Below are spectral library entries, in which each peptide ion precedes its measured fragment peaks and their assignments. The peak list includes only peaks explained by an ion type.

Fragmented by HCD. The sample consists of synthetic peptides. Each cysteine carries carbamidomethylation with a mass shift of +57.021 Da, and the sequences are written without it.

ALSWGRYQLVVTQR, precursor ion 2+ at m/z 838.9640
- 112.087 | 10 [immonium R-NH3]
- 157.134 | 36 [a2]
- 158.092 | 10 [y1-NH3]
- 159.092 | 35 [immonium W]
- 175.119 | 93 [y1]
- 185.128 | 27 [b2]
- 230.113 | 20 [int. TQ]
- 246.125 | 13 [int. SW-CO]
- 272.161 | 17 [b3]
- 274.119 | 13 [int. SW]
- 286.151 | 28 [y2-NH3]
- 303.178 | 17 [y2]
- 387.199 | 39 [y3-NH3]
- 404.225 | 35 [y3]
- 440.230 | 8 [b4-H2O]
- 481.746 | 15 [b8^2+]
- 486.269 | 13 [y4-NH3]
- 503.294 | 39 [y4]
- 538.287 | 15 [b9^2+]
- 573.329 | 8 [y9-NH3^2+]
- 587.820 | 10 [b10^2+]
- 602.361 | 28 [y5]
- 610.352 | 10 [y10^2+]
- 671.359 | 22 [b6]
- 694.876 | 12 [y11-NH3^2+]
- 703.382 | 16 [y11^2+]
- 715.449 | 31 [y6]
- 738.392 | 14 [y12-NH3^2+]
- 746.901 | 12 [y12^2+]
- 803.444 | 8 [y13^2+]
- 806.425 | 9 [a7]
- 829.960 | 100 [precursor-H2O^2+]
- 834.426 | 7 [b7]
- 843.503 | 34 [y7]
- 962.485 | 20 [b8]
- 1006.568 | 58 [y8]
- 1047.568 | 10 [a9]
- 1075.571 | 34 [b9]
- 1174.638 | 50 [b10]
- 1202.663 | 62 [y10-NH3]
- 1245.717 | 21 [a11]
- 1273.706 | 50 [b11]
- 1374.749 | 17 [b12]
- 1388.733 | 13 [y11-NH3]
- 1474.812 | 21 [a13]
- 1475.785 | 33 [y12-NH3]
- 1502.817 | 30 [b13]
Certainty: 99%